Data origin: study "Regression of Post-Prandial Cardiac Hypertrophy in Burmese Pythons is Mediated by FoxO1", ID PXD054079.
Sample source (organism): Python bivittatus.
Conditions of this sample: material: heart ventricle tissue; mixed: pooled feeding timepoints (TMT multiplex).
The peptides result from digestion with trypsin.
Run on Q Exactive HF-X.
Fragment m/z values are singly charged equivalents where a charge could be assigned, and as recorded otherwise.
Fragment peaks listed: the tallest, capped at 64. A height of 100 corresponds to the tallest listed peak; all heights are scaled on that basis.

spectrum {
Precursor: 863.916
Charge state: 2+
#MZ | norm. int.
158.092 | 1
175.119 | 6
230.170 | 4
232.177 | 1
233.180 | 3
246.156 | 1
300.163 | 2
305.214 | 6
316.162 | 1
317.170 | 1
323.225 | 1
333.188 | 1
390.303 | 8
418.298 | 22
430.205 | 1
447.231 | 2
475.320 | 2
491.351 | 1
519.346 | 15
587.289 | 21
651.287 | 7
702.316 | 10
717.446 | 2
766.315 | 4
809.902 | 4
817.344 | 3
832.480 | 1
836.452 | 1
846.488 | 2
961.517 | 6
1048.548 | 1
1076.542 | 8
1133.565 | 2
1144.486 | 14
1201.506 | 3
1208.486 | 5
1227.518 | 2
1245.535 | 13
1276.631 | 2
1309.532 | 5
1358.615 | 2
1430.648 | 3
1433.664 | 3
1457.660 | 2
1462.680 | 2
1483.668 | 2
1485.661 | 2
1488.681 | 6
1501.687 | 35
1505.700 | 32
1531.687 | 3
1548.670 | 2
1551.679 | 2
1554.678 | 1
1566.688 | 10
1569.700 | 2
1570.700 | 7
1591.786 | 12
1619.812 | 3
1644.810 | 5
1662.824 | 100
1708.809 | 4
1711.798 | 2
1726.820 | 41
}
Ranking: {"[+304.2071]-ITPTEDDGM[+15.9949]NSAR": "99%"}
Molecular formula: C63[13C]7H116N18[15N]2O28S
Monoisotopic mass: 1725.8164 Da
Explained intensity: 44%
Bonds covered: 11 of 12
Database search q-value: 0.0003
Observed mass: 1725.817 Da
Order not shown by the fragments: P3-T4
Peak assignments:
m/z 158.092: y1-NH3
m/z 175.119: y1
m/z 246.156: y2
m/z 305.214: tag ion
m/z 316.162: y3-NH3
m/z 333.188: y3
m/z 390.303: a1
m/z 418.298: b1
m/z 430.205: y4-NH3
m/z 447.231: y4
m/z 491.351: a2
m/z 519.346: b2
m/z 587.289: y6-CH4SO
m/z 651.287: y6
m/z 702.316: y7-CH4SO
m/z 717.446: b4
m/z 766.315: y7
m/z 817.344: y8-CH4SO
m/z 846.488: b5
m/z 961.517: b6
m/z 1048.548: a7
m/z 1076.542: b7
m/z 1133.565: b8
m/z 1144.486: y11-CH4SO
m/z 1208.486: y11
m/z 1245.535: y12-CH4SO
m/z 1309.532: y12
m/z 1726.820: p